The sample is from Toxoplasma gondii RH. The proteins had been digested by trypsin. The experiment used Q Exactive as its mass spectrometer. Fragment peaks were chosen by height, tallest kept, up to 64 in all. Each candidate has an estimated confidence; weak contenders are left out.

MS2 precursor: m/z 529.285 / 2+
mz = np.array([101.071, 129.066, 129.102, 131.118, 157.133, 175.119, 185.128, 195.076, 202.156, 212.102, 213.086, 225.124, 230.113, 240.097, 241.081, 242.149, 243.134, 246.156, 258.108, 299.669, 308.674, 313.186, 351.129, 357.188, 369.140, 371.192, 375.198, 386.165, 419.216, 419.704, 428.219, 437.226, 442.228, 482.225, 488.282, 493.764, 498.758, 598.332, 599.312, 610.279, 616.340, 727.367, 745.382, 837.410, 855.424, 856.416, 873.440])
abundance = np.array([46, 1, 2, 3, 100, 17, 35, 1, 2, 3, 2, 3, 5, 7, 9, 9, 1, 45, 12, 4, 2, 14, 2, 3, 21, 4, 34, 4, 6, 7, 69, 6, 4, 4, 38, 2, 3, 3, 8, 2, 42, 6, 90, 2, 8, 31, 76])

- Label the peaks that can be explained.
  y1 +R 175.12
y2 +A 246.16
y3 +E 375.20
y4 +L 488.28
y5 +Q 616.34
y5++ 308.67
y6 +E 745.38
y7 +Q 873.44
y7++ 437.23
y8++ +L 493.76
b2 +AL 185.13
b3 +Q 313.19
b4 +E 442.23
y3-H2O 357.19
y5-H2O 598.33
y5-NH3 599.31
y5-H2O++ 299.67
y6-H2O 727.37
y7-H2O 855.42
y7-NH3 856.42
y7-H2O++ 428.22
a2 157.13
int LE-H2O 225.12
int QE-CO 230.11
int QE-H2O 240.10
int LQ 242.15
int LE 243.13
int QE 258.11
int LQE 371.19
int QEQ 386.17
imm(Q) 101.07

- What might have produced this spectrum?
  ALQEQLEAR
How sure: 99%

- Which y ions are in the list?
  y1, y2, y3, y4, y5, y6, y7 and y8.